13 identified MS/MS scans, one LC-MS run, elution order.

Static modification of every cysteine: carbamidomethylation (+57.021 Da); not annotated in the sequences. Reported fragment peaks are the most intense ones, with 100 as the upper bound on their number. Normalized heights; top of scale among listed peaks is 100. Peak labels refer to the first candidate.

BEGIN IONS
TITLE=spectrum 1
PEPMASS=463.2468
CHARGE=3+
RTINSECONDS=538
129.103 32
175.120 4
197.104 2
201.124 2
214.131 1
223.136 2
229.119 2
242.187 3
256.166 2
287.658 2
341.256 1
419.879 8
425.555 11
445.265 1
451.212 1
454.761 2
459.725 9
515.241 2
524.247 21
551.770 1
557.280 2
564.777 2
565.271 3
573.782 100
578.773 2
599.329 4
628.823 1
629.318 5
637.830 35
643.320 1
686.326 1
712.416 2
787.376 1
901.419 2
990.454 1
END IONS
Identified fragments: 175.120 is y(1), 445.265 is y(3), 223.136 is y(3)++, 287.658 is y(4)++, 459.725 is y(7)++, 524.247 is y(8)++, 573.782 is y(9)++, 637.830 is y(10)++, 425.555 is y(10)+++, 242.187 is b(2), 341.256 is b(3), 557.280 is y(4)-NH3, 686.326 is y(5)-NH3, 787.376 is y(6)-NH3, 901.419 is y(7)-NH3, 451.212 is y(7)-NH3++, 515.241 is y(8)-H2O++, 564.777 is y(9)-H2O++, 565.271 is y(9)-NH3++, 628.823 is y(10)-H2O++, 629.318 is y(10)-NH3++, 201.124 is int. VE-CO, 229.119 is int. VE
Sequences that fit:
1. IKVENTEENRR (confidence 0.99)

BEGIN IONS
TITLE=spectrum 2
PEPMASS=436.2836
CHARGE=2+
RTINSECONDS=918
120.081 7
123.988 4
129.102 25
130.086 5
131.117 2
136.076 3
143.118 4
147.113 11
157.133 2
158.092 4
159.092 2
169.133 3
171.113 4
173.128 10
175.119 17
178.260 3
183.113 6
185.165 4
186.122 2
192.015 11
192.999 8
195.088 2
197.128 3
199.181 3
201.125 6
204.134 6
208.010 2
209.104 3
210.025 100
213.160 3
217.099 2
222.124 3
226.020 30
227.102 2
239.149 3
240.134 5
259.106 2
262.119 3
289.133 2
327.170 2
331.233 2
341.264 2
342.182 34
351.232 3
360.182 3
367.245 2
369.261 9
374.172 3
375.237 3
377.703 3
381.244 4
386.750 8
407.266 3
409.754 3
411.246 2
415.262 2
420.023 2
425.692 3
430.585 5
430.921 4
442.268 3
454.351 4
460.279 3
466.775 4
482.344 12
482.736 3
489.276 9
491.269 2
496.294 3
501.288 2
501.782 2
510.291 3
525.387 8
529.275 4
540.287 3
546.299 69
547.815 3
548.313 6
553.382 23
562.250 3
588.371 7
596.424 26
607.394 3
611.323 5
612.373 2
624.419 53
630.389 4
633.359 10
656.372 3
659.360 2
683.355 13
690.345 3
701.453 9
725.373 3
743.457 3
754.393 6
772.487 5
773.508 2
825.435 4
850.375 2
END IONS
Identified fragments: 147.113 is y(1), 331.233 is y(3), 460.279 is y(4), 588.371 is y(5), 701.453 is y(6), 351.232 is y(6)++, 772.487 is y(7), 386.750 is y(7)++, 171.113 is b(2), 612.373 is b(6), 129.102 is y(1)-H2O, 130.086 is y(1)-NH3, 442.268 is y(4)-H2O, 143.118 is a(2)
Sequences that fit:
1. VAIKEALK (confidence 0.90)
Probable second peptide in the scan: RVLIAAHGNSLR/3 at m/z 436.26, with 175.119 is y(1), 369.261 is b(3), 375.237 is y(3), 482.344 is b(4), 489.276 is y(4), 546.299 is y(5), 553.382 is b(5), 624.419 is b(6), 683.355 is y(6), 754.393 is y(7), 825.435 is y(8)

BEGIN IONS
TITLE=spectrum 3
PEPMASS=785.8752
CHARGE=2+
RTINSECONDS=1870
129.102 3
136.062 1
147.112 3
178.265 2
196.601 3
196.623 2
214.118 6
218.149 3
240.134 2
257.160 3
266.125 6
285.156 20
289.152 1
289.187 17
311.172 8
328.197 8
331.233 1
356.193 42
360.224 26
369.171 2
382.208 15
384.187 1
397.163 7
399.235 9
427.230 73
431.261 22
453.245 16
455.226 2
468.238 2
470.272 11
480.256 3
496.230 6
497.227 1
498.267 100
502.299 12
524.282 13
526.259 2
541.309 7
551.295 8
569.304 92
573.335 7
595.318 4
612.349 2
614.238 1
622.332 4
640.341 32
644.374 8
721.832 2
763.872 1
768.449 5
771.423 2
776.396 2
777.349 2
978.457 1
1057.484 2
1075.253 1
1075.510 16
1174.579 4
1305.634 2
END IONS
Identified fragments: 147.112 is y(1), 331.233 is y(3), 776.396 is y(7), 978.457 is y(9), 1075.510 is y(10), 1174.579 is y(11), 1305.634 is y(12), 721.832 is y(13)++, 266.125 is b(3), 397.163 is b(4), 496.230 is b(5), 129.102 is y(1)-H2O, 1057.484 is y(10)-H2O, 369.171 is a(4), 468.238 is a(5), 777.349 is precursor-NH3++
Sequences that fit:
1. AGHMVPSDQGEMALK (confidence 0.90)

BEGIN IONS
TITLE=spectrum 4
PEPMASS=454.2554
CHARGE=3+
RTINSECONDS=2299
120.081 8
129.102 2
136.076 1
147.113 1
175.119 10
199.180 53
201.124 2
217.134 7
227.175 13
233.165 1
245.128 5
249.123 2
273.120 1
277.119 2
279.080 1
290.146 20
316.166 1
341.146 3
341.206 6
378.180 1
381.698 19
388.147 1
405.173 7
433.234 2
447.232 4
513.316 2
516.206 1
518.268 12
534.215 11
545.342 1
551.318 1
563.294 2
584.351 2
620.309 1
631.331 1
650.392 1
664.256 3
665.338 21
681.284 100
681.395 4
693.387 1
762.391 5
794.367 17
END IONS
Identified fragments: 147.113 is y(1), 378.180 is y(3), 620.309 is y(5), 201.124 is b(2), 129.102 is y(1)-H2O, 563.294 is b(10)-H2O++
Sequences that fit:
1. LSKVELAEICAK (confidence 0.90)
Probable second peptide in the scan: FPFAANSR/2 at m/z 455.23, with 175.119 is y(1), 245.128 is b(2), 447.232 is y(4), 518.268 is y(5), 665.338 is y(6), 762.391 is y(7)

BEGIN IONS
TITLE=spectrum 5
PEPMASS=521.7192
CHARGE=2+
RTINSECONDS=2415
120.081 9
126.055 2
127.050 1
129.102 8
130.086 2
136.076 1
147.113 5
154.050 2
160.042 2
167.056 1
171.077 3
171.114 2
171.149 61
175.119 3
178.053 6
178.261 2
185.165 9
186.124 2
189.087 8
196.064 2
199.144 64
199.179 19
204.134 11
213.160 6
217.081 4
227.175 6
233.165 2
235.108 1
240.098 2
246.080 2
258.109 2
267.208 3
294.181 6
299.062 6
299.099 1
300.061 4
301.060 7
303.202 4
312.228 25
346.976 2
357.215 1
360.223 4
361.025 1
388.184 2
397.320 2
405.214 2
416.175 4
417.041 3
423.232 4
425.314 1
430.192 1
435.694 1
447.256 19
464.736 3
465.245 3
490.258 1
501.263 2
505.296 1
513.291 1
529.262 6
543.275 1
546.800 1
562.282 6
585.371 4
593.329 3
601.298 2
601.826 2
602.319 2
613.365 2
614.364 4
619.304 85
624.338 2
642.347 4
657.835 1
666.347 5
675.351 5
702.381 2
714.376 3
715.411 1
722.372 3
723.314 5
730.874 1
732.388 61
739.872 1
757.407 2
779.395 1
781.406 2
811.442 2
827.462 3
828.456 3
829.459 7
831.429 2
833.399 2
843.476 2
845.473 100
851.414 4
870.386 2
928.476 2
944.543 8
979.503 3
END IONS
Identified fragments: 147.113 is y(1), 204.134 is y(2), 303.202 is y(3), 723.314 is y(6), 870.386 is y(7), 435.694 is y(7)++, 129.102 is y(1)-H2O, 130.086 is y(1)-NH3, 186.124 is y(2)-H2O, 120.081 is Imm-F
Sequences that fit:
1. GDFCMEVGK (confidence 0.90)

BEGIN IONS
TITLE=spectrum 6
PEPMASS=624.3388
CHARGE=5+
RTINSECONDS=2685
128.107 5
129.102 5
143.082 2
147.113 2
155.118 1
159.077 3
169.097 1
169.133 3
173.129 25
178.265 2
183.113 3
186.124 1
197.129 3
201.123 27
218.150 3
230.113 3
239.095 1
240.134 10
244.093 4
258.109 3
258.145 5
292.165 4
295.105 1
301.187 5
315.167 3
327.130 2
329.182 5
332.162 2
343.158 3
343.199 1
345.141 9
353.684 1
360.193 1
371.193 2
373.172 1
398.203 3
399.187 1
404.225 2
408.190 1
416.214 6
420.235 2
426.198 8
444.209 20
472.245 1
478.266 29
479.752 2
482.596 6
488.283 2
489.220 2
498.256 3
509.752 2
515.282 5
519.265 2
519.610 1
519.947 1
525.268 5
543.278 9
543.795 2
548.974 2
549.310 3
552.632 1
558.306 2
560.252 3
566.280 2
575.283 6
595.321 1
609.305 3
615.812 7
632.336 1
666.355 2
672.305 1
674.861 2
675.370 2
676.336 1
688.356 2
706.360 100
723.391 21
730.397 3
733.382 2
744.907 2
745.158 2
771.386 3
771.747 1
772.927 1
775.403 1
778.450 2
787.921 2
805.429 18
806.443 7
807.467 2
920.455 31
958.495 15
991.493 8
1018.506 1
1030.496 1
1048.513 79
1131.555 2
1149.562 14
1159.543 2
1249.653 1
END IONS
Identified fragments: 404.225 is y(3), 632.336 is y(5), 733.382 is y(6), 958.495 is y(8), 479.752 is y(8)++, 543.795 is y(9)++, 1249.653 is y(10), 674.861 is y(11)++, 723.391 is y(12)++, 482.596 is y(12)+++, 772.927 is y(13)++, 143.082 is b(2), 258.109 is b(3), 371.193 is b(4), 666.355 is b(13)++, 730.397 is b(14)++, 558.306 is b(16)+++, 230.113 is a(3), 343.199 is a(4)
Sequences that fit:
1. AADIIKGHPALEDKNVPVYKPQTLDTQR (confidence 0.90)
Probable second peptide in the scan: VTGADVPMPYAK/2 at m/z 624.82, with 147.113 is y(1), 201.123 is b(2), 218.150 is y(2), 258.145 is b(3), 329.182 is b(4), 444.209 is b(5), 478.266 is y(4), 543.278 is b(6), 609.305 is y(5), 706.360 is y(6), 805.429 is y(7), 920.455 is y(8), 991.493 is y(9), 1048.513 is y(10), 1149.562 is y(11)

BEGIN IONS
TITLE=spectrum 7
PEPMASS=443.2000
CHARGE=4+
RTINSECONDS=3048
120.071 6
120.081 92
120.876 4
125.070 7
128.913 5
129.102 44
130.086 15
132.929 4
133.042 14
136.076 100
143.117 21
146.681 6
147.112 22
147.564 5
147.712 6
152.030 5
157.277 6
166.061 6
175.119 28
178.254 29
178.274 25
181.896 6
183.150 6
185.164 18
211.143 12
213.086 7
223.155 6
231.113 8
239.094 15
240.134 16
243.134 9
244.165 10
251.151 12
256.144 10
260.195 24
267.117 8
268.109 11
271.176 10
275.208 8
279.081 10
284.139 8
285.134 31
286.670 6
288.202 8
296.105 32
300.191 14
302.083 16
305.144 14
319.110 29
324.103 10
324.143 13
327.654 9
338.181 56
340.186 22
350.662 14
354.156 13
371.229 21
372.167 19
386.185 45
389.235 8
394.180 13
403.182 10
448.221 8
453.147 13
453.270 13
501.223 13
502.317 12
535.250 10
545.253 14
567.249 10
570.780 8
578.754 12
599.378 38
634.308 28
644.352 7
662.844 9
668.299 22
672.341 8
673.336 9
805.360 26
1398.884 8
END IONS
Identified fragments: 175.119 is y(1), 338.181 is y(2), 567.249 is y(5), 668.299 is y(6), 805.360 is y(7), 403.182 is y(7)++, 285.134 is b(2), 372.167 is b(3), 394.180 is y(7)-H2O++, 354.156 is b(3)-H2O, 501.223 is b(4)-H2O, 120.081 is Imm-F, 136.076 is Imm-Y
Sequences that fit:
1. FHSFYPWHTGGDYR (confidence 0.99)

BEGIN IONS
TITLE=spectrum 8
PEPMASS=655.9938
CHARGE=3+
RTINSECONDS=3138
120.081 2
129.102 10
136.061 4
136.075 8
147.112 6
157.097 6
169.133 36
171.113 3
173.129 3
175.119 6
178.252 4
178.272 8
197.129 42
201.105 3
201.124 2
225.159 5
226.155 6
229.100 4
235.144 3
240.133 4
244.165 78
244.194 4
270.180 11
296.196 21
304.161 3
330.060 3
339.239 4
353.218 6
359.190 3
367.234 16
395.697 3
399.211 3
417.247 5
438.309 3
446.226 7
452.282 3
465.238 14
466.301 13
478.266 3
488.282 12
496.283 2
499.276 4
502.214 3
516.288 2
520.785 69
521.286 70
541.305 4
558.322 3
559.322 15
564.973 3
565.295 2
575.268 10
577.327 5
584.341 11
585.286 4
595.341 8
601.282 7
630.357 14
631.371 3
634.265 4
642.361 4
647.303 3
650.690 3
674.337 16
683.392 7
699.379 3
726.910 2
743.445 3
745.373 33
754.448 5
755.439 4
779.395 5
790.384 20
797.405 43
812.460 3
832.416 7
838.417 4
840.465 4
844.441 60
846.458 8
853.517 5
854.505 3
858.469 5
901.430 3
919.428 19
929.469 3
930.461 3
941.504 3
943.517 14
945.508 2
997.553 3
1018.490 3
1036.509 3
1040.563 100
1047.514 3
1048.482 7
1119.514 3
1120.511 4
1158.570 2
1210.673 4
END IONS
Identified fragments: 175.119 is y(1), 304.161 is y(2), 417.247 is y(3), 488.282 is y(4), 559.322 is y(5), 630.357 is y(6), 790.384 is y(7), 395.697 is y(7)++, 919.428 is y(8), 1048.482 is y(9), 1119.514 is y(10), 541.305 is y(5)-H2O, 901.430 is y(8)-H2O, 240.133 is b(2)-NH3, 120.081 is b(2)-H2O++, 353.218 is b(3)-NH3, 516.288 is b(4)-NH3, 1158.570 is b(10)-H2O, 136.075 is Imm-Y, 1120.511 is y(10) isotope
Sequences that fit:
1. QKLYTVNAEECAAALER (confidence 0.90)
Probable second peptide in the scan: VGIPVVAVESDPK/2 at m/z 655.37, with 147.112 is y(1), 157.097 is b(2), 244.165 is y(2), 270.180 is b(3), 359.190 is y(3), 367.234 is b(4), 446.226 is y(4), 466.301 is b(5), 575.268 is y(5), 674.337 is y(6), 745.373 is y(7), 844.441 is y(8), 1040.563 is y(10), 1210.673 is y(12)

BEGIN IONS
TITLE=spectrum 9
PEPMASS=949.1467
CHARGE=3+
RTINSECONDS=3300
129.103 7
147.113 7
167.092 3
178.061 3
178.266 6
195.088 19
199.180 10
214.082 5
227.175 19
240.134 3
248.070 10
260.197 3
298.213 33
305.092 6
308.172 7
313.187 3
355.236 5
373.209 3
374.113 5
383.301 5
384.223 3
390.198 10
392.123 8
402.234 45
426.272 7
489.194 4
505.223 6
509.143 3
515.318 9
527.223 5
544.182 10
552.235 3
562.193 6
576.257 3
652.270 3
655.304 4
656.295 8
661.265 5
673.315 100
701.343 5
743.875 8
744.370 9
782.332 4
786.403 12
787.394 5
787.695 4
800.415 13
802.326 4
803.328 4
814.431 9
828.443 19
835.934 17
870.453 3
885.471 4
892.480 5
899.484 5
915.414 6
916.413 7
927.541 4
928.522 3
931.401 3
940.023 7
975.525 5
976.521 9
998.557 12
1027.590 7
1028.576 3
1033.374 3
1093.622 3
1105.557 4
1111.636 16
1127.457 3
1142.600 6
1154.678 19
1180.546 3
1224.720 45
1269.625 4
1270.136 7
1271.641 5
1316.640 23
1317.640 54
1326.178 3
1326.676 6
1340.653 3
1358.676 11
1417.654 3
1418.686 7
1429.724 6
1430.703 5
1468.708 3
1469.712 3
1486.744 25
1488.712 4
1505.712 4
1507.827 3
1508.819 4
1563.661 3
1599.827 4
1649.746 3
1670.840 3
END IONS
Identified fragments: 147.113 is y(1), 260.197 is y(2), 1154.678 is y(10), 1269.625 is y(21)++, 1326.178 is y(22)++, 195.088 is b(2), 308.172 is b(3), 552.235 is b(5), 661.265 is b(11)++, 1563.661 is b(13), 782.332 is b(13)++, 1180.546 is b(20)++, 129.103 is y(1)-H2O, 652.270 is b(11)-H2O++, 167.092 is a(2), 1270.136 is y(21)++ isotope, 1326.676 is y(22)++ isotope
Sequences that fit:
1. GHIEDCGHWTQIEKPTEVNQILIK (confidence 0.90)
Probable second peptide in the scan: SCGSSTPDEFPTDIPGTK/2 at m/z 948.42, with 248.070 is b(2), 305.092 is b(3), 392.123 is b(4), 402.234 is y(4), 515.318 is y(5), 828.443 is y(8), 1316.640 is y(12)

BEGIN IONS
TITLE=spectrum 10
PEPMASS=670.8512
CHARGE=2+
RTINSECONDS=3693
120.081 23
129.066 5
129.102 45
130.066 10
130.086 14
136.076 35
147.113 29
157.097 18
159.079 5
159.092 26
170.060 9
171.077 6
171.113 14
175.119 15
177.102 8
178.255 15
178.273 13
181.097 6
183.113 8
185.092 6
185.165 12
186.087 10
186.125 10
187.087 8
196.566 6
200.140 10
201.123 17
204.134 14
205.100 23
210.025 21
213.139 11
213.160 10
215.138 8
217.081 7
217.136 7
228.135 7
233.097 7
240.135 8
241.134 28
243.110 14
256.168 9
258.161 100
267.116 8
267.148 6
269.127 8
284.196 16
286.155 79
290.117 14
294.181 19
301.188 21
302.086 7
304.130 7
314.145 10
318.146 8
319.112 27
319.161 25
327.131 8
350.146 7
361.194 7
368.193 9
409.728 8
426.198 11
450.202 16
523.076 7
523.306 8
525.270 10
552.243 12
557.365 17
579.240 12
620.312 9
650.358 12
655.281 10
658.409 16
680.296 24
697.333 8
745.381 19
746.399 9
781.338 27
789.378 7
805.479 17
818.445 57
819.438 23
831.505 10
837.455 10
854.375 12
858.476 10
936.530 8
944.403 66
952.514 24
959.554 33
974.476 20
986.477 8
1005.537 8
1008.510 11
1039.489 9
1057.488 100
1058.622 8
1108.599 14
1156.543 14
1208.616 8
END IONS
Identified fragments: 147.113 is y(1), 557.365 is y(5), 658.409 is y(6), 805.479 is y(7), 952.514 is y(8), 1108.599 is y(10), 233.097 is b(2), 290.117 is b(3), 129.102 is y(1)-H2O, 130.086 is y(1)-NH3, 205.100 is a(2), 120.081 is Imm-F
Sequences that fit:
1. TMGVM(+15.99)FTPLTVK (confidence 0.90)

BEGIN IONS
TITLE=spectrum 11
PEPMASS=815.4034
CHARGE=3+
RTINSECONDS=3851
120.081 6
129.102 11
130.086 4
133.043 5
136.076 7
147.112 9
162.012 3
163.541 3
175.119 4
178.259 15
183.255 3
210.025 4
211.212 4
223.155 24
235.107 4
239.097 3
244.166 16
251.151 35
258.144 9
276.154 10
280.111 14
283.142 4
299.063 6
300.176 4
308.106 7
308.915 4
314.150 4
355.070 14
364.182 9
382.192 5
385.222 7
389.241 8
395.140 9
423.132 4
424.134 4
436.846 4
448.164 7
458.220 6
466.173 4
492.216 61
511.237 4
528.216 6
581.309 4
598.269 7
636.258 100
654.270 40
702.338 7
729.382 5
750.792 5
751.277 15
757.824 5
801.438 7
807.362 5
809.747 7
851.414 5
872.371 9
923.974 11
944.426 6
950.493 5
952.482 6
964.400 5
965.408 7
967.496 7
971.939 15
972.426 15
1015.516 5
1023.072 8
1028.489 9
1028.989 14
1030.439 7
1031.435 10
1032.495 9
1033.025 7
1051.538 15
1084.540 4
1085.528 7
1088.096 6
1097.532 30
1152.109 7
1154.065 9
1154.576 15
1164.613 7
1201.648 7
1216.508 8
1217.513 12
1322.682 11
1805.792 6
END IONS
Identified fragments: 147.112 is y(1), 276.154 is y(2), 389.241 is y(3), 923.974 is y(16)++, 967.496 is y(17)++, 1097.532 is y(19)++, 1154.065 is y(20)++, 251.151 is b(2), 382.192 is b(3), 511.237 is b(4), 598.269 is b(5), 971.939 is b(17)++, 1028.489 is b(18)++, 129.102 is y(1)-H2O, 130.086 is y(1)-NH3, 258.144 is y(2)-H2O, 364.182 is b(3)-H2O, 223.155 is a(2), 283.142 is int. PAN, 120.081 is Imm-F, 1028.989 is b(18)++ isotope, 1154.576 is y(20)++ isotope
Sequences that fit:
1. HLMESPANEMTPTRFAEIIEK (confidence 0.90)

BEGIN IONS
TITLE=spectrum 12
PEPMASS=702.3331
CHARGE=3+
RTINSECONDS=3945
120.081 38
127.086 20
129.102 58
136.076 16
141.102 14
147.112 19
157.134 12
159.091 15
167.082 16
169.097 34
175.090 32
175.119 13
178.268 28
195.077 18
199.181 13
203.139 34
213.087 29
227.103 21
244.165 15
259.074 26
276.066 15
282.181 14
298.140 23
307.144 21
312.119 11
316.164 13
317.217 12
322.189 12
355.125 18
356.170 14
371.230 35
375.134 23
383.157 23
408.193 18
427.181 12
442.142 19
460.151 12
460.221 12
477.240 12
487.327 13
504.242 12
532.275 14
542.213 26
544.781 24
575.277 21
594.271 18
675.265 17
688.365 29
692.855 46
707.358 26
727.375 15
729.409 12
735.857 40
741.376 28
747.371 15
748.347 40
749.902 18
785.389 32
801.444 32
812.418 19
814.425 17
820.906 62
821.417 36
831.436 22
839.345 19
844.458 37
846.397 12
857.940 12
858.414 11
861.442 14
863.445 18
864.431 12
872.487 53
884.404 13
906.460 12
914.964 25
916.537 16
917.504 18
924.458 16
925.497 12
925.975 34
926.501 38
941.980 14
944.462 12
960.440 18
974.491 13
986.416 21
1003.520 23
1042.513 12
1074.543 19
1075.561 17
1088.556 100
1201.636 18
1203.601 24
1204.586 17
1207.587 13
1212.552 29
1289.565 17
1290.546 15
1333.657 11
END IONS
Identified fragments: 147.112 is y(1), 307.144 is y(2), 408.193 is y(3), 594.271 is y(4), 707.358 is y(5), 863.445 is y(7), 1088.556 is y(9), 544.781 is y(9)++, 1201.636 is y(10), 814.425 is y(14)++, 857.940 is y(15)++, 914.964 is y(16)++, 129.102 is y(1)-H2O, 213.087 is b(2)-CH4SO, 259.074 is b(2)-H2O, 460.151 is b(4)-H2O, 747.371 is b(14)-H2O++, 322.189 is int. AHL, 356.170 is int. FAH, 120.081 is Imm-F, 159.091 is Imm-W
Sequences that fit:
1. EM(+15.99)NSAFAHLPQGVLWTCK (confidence 0.99)
Probable second peptide in the scan: QAEAMALLAEAER/2 at m/z 701.85, with 175.119 is y(1), 504.242 is y(4), 575.277 is y(5), 688.365 is y(6), 801.444 is y(7), 872.487 is y(8), 1003.520 is y(9), 1203.601 is y(11)

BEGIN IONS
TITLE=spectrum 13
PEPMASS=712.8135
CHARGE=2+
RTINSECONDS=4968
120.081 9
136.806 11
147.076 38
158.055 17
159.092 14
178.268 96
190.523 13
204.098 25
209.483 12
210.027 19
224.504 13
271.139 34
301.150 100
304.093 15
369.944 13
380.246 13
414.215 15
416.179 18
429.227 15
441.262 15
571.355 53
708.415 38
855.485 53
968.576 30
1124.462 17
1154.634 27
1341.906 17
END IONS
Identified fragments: 147.076 is y(1), 204.098 is y(2), 301.150 is y(3), 416.179 is y(4), 1124.462 is b(10), 120.081 is Imm-F
Sequences that fit:
1. MFGSNLDLMDPGQ (confidence 0.90)

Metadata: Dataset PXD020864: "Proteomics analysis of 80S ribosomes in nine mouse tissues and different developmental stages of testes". The origin of the sample is Mus musculus. 80S monosomes isolated; proteins extracted in urea buffer, trypsin digested, desalted on tC18 Sep-Pak; nanoLC (Easy-nLC 1200, PepMap C18 trap and 25 cm analytical column) coupled to Orbitrap Fusion Lumos. Recorded for this sample: material: kidney; time: adult; extract: 80S ribosome (monosome) proteins. Protein cleavage by trypsin. Mass spectrometer Orbitrap Fusion Lumos, fragmentation HCD.